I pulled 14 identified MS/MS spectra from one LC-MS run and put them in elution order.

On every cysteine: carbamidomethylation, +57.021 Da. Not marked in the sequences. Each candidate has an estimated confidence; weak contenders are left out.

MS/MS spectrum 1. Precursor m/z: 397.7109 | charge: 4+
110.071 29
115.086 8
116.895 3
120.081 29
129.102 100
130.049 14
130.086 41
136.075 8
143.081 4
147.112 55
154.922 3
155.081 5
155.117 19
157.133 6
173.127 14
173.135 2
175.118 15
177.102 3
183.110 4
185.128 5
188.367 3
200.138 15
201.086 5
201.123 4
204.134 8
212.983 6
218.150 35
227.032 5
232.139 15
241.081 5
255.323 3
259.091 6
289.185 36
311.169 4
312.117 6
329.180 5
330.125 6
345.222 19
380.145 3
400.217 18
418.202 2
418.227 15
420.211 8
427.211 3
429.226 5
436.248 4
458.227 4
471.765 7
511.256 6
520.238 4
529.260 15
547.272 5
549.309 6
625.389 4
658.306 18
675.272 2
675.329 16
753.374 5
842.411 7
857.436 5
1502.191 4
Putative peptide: KAEEEAKIAAEEAAK
P(correct): 98%
Other candidates: none close
Modified residues: none | Elemental formula: C67H114N18O26 | Calculated mass: 1586.8152 Da | Matched intensity: 52% | Cleavages seen: 9 of 14 | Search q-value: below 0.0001
Identified fragments:
y1-H2O	129.102
y1	147.112
y1-NH3	130.086
y3	289.185
y2	218.150
y4-H2O	400.217
b6	658.306
y5-H2O	529.260
y4	418.227
b2	200.138
b3	329.180
y5	547.272
b3-H2O	311.169
y2-NH3	201.123
b4	458.227
b2-NH3	183.110

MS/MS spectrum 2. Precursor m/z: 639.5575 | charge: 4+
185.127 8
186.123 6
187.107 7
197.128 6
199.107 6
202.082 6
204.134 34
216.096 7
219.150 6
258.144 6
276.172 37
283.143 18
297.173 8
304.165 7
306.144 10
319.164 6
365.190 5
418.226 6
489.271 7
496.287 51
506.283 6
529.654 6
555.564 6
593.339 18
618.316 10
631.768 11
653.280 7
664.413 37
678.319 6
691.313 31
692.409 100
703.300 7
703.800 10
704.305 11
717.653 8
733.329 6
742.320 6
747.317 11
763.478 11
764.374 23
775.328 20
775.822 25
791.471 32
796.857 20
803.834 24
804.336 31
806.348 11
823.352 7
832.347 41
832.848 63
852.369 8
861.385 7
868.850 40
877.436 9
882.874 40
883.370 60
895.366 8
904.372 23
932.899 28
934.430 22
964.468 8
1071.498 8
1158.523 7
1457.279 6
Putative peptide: RPLEPVVTGGGSCSSHKDCGGIER
P(correct): 99%
Other candidates: none close
Modified residues: only the fixed ones | Elemental formula: C103H171N35O37S2 | Calculated mass: 2554.2017 Da | Matched intensity: 62% | Cleavages seen: 14 of 23 | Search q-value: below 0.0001
Identified fragments:
b6	692.409
y16^2 13C	832.848
y17^2 13C	883.370
b4	496.287
y16^2	832.347
y17^2	882.874
a6	664.413
b7	791.471
y6	691.313
y15^2 13C	804.336
y14^2 13C	775.822
y15^2	803.834
y8	934.430
y14^2	775.328
b5	593.339
y7	806.348
a7	763.478
y12^2 13C2	704.305
y12^2 13C	703.800
b5^2	297.173
y9	1071.498
y10	1158.523
int(TGG)	216.096
y12^2	703.300
y16-H2O^2	823.352
y2	304.165
int(VTG)	258.144
int(GGS)	202.082

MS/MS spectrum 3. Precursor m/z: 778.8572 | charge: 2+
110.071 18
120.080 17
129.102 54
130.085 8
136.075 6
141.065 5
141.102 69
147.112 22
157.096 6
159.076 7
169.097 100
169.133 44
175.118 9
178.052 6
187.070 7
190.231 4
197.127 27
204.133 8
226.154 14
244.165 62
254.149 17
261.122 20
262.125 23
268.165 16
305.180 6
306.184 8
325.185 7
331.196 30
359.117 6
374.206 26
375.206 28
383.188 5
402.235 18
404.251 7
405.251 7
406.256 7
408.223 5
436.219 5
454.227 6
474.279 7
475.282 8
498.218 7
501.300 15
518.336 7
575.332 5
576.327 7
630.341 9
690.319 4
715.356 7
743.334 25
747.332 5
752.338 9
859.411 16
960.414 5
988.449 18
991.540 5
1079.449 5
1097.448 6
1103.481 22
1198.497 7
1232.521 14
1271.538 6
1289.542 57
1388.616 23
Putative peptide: APVGEDENDEVASPK
P(correct): 99%
Other candidates: none close
Modified residues: none | Elemental formula: C64H101N17O28 | Calculated mass: 1555.7002 Da | Matched intensity: 72% | Cleavages seen: 13 of 14 | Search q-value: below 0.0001
Identified fragments:
b2	169.097
a2	141.102
y2	244.165
y12	1289.542
y1-H2O	129.102
int(PV-CO)	169.133
y3	331.196
int(PV)	197.127
y14^2	743.334
y13	1388.616
y1	147.112
y10	1103.481
y4	402.235
y9	988.449
int(PVG)	254.149
y8	859.411
b3	268.165
y5	501.300
y2-H2O	226.154
y11	1232.521
y6	630.341
y1-NH3	130.085
int(AS)	159.076
int(GE)	187.070
b4	325.185
int(PVGED)	498.218
int(VG)	157.096
y12-H2O	1271.538
b5	454.227
int(DEN)	359.117
int(PVGE)	383.188
int(AS-H2O)	141.065
b5-H2O	436.219

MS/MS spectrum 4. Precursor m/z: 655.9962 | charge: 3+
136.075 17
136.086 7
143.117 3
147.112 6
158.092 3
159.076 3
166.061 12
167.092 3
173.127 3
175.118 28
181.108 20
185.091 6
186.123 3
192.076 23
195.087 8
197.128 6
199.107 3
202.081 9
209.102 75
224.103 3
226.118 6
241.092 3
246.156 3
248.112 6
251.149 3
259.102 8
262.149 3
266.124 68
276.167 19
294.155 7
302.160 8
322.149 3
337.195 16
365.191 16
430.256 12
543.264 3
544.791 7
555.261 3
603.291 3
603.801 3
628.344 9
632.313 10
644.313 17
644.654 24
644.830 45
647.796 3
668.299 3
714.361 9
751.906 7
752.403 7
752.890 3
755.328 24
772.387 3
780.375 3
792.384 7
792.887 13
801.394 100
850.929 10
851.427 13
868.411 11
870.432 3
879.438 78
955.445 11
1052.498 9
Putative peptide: AHGVPTDAENDRNTLLSR
P(correct): 90%
Other candidates: none close
Modified residues: none | Elemental formula: C80H132N28O30 | Calculated mass: 1964.9664 Da | Matched intensity: 65% | Cleavages seen: 9 of 17 | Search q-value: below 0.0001
Identified fragments:
y14^2	801.394
y16^2	879.438
b2	209.102
b3	266.124
y11^2	644.830
y1	175.118
a2	181.108
a4	337.195
b4	365.191
y14-NH3^2	792.887
y15^2 13C	851.427
y7^2	430.256
y17^3	632.313
y15^2	850.929
int(HG)	195.087
y14-H2O^2	792.384
int(HGV)	294.155
y9^2	544.791
int(VP)	197.128
b3-H2O	248.112
y16-H2O^2	870.432
y1-NH3	158.092
y2	262.149
int(PT)	199.107
int(HG-CO)	167.092
Apparently also in the isolation window: GGSGPSLSYNDTR (2+), giving b3 202.081, b4 259.102, y2 276.167, y5 668.299, y6 755.328, y7 868.411, y8 955.445, y9 1052.498

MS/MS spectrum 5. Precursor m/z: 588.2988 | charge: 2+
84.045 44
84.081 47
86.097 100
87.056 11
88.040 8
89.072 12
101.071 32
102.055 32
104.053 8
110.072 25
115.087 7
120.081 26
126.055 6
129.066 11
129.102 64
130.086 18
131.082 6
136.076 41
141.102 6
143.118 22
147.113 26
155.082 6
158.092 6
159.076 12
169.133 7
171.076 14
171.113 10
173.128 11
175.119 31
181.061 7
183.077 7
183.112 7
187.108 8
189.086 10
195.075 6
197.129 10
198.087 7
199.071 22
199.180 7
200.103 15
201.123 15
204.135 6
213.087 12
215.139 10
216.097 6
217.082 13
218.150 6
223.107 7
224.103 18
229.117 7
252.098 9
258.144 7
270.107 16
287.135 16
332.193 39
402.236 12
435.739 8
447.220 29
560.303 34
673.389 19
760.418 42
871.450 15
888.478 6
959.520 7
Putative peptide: ESAQSIIDGGAK
P(correct): 99%
Other candidates: none close
Modified residues: none | Elemental formula: C48H82N14O20 | Calculated mass: 1174.5830 Da | Matched intensity: 66% | Cleavages seen: 9 of 11 | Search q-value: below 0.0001
Identified fragments:
immonium L/I	86.097
y1-H2O	129.102
immonium K-NH3	84.081
immonium E-H2O	84.045
y8	760.418
y4	332.193
y6	560.303
immonium Q	101.071
a1	102.055
y5	447.220
y1	147.113
b2-H2O	199.071
y7	673.389
y1-NH3	130.086
b3-H2O	270.107
int(SAQ)	287.135
int(AQ)	200.103
y9-NH3	871.450
y2-NH3	201.123
b2	217.082
int(SA)	159.076
int(GA)	129.066
a2	189.086
y9-H2O^2	435.739
immonium D	88.040
y3-NH3	258.144
y10	959.520
int(QS-H2O)	198.087
int(ID)	229.117
int(QS)	216.097
y9	888.478
y2	218.150
int(SA-CO)	131.082

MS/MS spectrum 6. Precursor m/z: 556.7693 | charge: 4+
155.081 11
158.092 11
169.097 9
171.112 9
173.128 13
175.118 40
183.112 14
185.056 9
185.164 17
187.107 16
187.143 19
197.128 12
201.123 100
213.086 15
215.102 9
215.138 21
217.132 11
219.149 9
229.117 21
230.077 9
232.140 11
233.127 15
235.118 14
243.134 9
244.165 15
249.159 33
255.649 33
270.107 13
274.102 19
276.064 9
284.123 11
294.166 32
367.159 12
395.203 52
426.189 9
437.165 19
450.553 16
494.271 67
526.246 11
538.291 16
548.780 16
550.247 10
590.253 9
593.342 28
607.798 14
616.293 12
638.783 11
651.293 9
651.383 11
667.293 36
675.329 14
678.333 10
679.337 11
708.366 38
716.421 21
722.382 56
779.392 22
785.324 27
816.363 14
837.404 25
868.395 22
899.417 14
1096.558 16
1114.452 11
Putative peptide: RHPFLSKDDPYCDVVYGR
P(correct): 99%
Other candidates: none close
Modified residues: only the fixed ones | Elemental formula: C99H146N28O29S | Calculated mass: 2223.0531 Da | Matched intensity: 31% | Cleavages seen: 10 of 17 | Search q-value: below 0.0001
Identified fragments:
y4	494.271
y3	395.203
y1	175.118
y6	708.366
b2	294.166
y5	593.342
y7	868.395
b9	1096.558
b3-H2O^2	187.107
b9^2	548.780
b4	538.291
b13^2	816.363
y1-NH3	158.092
y2	232.140
y7-NH3^2	426.189

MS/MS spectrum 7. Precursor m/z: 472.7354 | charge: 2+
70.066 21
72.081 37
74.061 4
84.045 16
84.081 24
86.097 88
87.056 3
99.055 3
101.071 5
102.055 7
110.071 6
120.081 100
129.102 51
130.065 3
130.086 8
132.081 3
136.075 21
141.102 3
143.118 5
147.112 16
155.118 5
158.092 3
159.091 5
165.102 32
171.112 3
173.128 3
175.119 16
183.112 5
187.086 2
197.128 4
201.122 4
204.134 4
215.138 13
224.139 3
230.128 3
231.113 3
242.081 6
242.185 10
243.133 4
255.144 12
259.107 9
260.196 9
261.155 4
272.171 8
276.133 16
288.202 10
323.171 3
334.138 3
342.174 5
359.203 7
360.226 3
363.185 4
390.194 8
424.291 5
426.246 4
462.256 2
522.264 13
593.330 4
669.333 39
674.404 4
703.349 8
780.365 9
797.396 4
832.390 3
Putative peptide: FQFYSPR
P(correct): 99%
Other candidates: none close
Modified residues: none | Elemental formula: C46H61N11O11 | Calculated mass: 943.4552 Da | Matched intensity: 42% | Cleavages seen: 6 of 6 | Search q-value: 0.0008
Identified fragments:
immonium F	120.081
y5	669.333
immonium P	70.066
immonium Y	136.075
y1	175.119
immonium Q-NH3	84.045
b2	276.133
y4	522.264
y2-NH3	255.144
b2-NH3	259.107
y6-NH3	780.365
y6-H2O^2	390.194
y2	272.171
y3	359.203
y3-NH3	342.174
immonium Q	101.071
y6	797.396
y1-NH3	158.092

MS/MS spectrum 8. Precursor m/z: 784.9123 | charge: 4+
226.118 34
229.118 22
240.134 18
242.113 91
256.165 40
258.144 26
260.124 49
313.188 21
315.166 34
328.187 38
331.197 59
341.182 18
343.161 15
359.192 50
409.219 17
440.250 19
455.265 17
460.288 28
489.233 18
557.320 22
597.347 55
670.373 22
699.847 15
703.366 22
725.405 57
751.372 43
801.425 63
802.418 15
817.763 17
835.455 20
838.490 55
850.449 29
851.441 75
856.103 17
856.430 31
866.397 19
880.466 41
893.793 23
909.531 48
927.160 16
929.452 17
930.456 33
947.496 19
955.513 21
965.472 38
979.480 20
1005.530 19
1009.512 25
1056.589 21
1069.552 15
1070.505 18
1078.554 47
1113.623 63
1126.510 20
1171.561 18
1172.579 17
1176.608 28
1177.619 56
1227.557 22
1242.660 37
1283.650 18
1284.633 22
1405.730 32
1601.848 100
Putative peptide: TTGVVLDVGEGVTHAVPVYEGFALQHSVVR
P(correct): 90%
Other candidates: none close
Modified residues: none | Elemental formula: C141H222N38O43 | Calculated mass: 3135.6353 Da | Matched intensity: 61% | Cleavages seen: 17 of 29 | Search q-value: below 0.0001
Identified fragments:
y14	1601.848
b3-H2O	242.113
y14^2	801.425
y10	1113.623
a4	331.197
y6	725.405
y7	838.490
y5	597.347
b4	359.192
b3	260.124
y8	909.531
int(GVV)	256.165
int(VLD)	328.187
y11	1242.660
y12	1405.730
y24^3 13C	856.430
y4	460.288
y22^2	1176.608
int(TGV)	258.144
y25^3	893.793
int(LD)	229.118
y12^2	703.366
y9	1056.589
int(ALQ)	313.188
y18^2	1005.530
b5-H2O	440.250
int(TGV-H2O)	240.134
b4-H2O	341.182
int(PVYE)	489.233
y24^2	1283.650
int(VTHA)	409.219
y23^3	817.763
y24^3	856.103
y8^2	455.265
int(VGEG)	343.161

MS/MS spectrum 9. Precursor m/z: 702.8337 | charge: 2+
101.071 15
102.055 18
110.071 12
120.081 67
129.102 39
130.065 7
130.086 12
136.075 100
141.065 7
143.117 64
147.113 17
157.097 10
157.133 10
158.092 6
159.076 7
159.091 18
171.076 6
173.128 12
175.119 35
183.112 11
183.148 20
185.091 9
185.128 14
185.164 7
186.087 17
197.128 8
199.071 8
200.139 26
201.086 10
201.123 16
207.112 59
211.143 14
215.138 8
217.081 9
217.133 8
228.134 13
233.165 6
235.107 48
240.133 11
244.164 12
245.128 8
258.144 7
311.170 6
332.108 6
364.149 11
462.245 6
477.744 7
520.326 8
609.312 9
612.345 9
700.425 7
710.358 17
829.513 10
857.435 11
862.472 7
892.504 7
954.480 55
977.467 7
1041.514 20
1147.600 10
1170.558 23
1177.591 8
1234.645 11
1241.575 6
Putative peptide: YAESPFTFTWR
P(correct): 99%
Other candidates: none close
Modified residues: none | Elemental formula: C68H89N15O18 | Calculated mass: 1403.6510 Da | Matched intensity: 53% | Cleavages seen: 8 of 10 | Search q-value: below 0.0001
Identified fragments:
immonium Y	136.075
immonium F	120.081
a2	207.112
y7	954.480
b2	235.107
y1	175.119
y9	1170.558
y8	1041.514
immonium E	102.055
immonium W	159.091
y5	710.358
b3	364.149
y6	857.435
int(SP-CO)	157.097
int(AE)	201.086
int(ES)	217.081
int(SP)	185.091
y4	609.312
int(PF-CO)	217.133
int(PF)	245.128
int(ES-H2O)	199.071
y7^2	477.744
y3	462.245
y1-NH3	158.092

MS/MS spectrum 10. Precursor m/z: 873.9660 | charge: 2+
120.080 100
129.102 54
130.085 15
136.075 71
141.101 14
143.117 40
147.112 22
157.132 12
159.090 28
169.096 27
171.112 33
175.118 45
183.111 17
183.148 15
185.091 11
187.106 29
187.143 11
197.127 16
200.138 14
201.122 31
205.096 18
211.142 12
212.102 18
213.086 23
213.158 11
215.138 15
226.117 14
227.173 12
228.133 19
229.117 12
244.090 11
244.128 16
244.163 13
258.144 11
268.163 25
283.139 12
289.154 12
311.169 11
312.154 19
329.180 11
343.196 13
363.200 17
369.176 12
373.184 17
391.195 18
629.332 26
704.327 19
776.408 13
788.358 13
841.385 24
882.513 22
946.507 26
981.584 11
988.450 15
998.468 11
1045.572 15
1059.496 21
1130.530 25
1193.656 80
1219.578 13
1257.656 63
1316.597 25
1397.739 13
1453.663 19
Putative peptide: VSVGFPDVGINM[+15.9949]INLR
P(correct): 90%
Other candidates: none close
Modified residues: oxidation on M12 | Elemental formula: C77H127N21O23S | Calculated mass: 1745.9134 Da | Matched intensity: 41% | Cleavages seen: 7 of 15 | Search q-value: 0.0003
Identified fragments:
immonium F	120.080
y11-CH4SO	1193.656
y11	1257.656
y1	175.118
b2	187.106
b2-H2O	169.096
y8	946.507
y11^2	629.332
b3-H2O	268.163
y8-CH4SO	882.513
int(PDV)	312.154
int(SVGF)	391.195
int(SVG)	244.128
y9	1045.572
int(SVG-H2O)	226.117
b4	343.196
y6	776.408
y13-CH4SO	1397.739
int(PDVG)	369.176
y9-CH4SO	981.584
Apparently also in the isolation window: AVLDM[+15.9949]GANPAVVDVEGWNALHWAAFHNSAEGAR (4+), giving b2 171.112, y7 704.327, b8 788.358, y8 841.385, y9 988.450, y10 1059.496, y11 1130.530, y12 1316.597, y13 1453.663

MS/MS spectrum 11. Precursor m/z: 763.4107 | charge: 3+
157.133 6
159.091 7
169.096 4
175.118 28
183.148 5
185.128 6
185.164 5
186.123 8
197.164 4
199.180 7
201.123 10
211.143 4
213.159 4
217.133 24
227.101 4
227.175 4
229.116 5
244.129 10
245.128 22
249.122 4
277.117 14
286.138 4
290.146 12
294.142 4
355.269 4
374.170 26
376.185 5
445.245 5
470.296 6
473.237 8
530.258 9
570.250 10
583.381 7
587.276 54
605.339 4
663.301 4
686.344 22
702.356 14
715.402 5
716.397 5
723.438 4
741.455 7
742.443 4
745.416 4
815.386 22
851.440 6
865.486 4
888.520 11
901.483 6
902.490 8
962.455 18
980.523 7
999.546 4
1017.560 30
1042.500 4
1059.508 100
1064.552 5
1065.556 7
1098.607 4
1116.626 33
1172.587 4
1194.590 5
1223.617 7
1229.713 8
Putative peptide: KLIDLGTFEVIPFEVPAEDR
P(correct): 99%
Other candidates: none close
Modified residues: none | Elemental formula: C106H166N24O32 | Calculated mass: 2287.2100 Da | Matched intensity: 79% | Cleavages seen: 14 of 19 | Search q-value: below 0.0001
Identified fragments:
y9	1059.508
y5	587.276
b10	1116.626
b9	1017.560
y1	175.118
int(PFE)	374.170
int(PF-CO)	217.133
y6	686.344
y7	815.386
int(PF)	245.128
y8	962.455
int(FE)	277.117
y2	290.146
b8	888.520
int(ID-CO)	201.123
y5-NH3	570.250
y9^2	530.258
b11	1229.713
int(PFEV)	473.237
int(LI-CO)	199.180
b7	741.455
b5	583.381
b4	470.296
int(VI-CO)	185.164
int(ID)	229.116
int(FEV)	376.185
int(IP-CO)	183.148
b7-H2O	723.438
int(LI)	227.175
int(VI)	213.159
int(PA)	169.096
y5^2	294.142
b3	355.269
b9-H2O	999.546
y10	1172.587
b10-H2O	1098.607
int(TF)	249.122
int(IP)	211.143
int(DLG)	286.138

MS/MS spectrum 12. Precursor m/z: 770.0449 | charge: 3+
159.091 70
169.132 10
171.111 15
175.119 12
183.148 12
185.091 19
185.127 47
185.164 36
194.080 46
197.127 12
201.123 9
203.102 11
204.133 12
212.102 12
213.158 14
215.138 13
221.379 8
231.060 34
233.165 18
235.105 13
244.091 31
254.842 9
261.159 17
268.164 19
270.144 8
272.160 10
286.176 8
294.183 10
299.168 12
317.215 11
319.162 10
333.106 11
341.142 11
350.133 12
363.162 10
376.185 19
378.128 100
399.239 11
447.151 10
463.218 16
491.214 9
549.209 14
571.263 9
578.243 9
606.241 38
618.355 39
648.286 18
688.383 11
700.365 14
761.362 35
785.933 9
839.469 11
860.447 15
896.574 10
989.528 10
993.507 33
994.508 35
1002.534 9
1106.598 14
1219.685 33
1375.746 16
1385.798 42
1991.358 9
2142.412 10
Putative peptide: LVWVPNENFDSFVLVDDDGK
P(correct): 90%
Other candidates: none close
Modified residues: none | Elemental formula: C106H154N24O34 | Calculated mass: 2307.1059 Da | Matched intensity: 19% | Cleavages seen: 8 of 19 | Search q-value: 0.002
Identified fragments:
immonium W	159.091
a2	185.164
y7	761.362
y6	648.286
y8	860.447
y5	549.209
b2	213.158
y2	204.133
b3	399.239
y3	319.162

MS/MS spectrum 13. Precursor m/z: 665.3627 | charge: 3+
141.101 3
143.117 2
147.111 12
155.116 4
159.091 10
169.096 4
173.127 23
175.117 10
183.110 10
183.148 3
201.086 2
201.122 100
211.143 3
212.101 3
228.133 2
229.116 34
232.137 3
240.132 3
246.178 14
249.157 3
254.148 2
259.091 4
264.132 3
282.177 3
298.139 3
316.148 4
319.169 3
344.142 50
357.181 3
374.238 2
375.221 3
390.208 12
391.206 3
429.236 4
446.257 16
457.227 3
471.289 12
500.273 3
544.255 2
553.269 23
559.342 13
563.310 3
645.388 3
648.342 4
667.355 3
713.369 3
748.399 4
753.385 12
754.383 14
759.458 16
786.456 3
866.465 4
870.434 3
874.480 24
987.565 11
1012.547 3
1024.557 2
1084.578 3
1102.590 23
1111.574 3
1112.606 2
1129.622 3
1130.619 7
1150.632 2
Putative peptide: APALFFTPPSVLSLYASGR
P(correct): 90%
Other candidates: none close
Modified residues: none | Elemental formula: C95H144N22O25 | Calculated mass: 1993.0673 Da | Matched intensity: 15% | Cleavages seen: 10 of 18 | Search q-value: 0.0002
Identified fragments:
y5	553.269
y4	390.208
y7	753.385
y1	175.117
b7	748.399
y6-H2O	648.342
b2	169.096
y8	866.465
b3	240.132
y3	319.169
a2	141.101
y2	232.137

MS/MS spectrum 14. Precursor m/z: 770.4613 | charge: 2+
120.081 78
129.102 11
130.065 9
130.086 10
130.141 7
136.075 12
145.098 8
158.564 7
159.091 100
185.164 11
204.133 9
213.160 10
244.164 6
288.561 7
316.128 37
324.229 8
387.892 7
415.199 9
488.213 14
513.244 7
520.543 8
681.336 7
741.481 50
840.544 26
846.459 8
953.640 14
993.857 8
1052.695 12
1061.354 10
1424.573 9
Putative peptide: TAWEVLVPLLASLK
P(correct): 90%
Other candidates: none close
Modified residues: none | Elemental formula: C74H122N16O19 | Calculated mass: 1538.9072 Da | Matched intensity: 59% | Cleavages seen: 4 of 13 | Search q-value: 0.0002
Identified fragments:
immonium W	159.091
y7	741.481
int(WE)	316.128
y8	840.544
y9	953.640
b4	488.213
y10	1052.695
int(VL-CO)	185.164
y1-H2O	129.102
y1-NH3	130.086
int(VL)	213.160
a2	145.098

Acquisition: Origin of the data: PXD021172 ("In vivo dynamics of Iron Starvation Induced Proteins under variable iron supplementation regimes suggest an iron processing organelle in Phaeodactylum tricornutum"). In terms of species, the sample is from Phaeodactylum tricornutum. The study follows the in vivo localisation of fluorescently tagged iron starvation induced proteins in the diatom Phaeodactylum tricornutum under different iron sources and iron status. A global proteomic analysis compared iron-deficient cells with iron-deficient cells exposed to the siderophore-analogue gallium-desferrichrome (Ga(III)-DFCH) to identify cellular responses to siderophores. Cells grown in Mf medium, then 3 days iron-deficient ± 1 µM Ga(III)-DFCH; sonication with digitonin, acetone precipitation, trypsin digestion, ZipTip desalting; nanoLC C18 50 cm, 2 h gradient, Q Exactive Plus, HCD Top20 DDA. Cleavage enzyme: trypsin. The instrument in this experiment was Q Exactive Plus.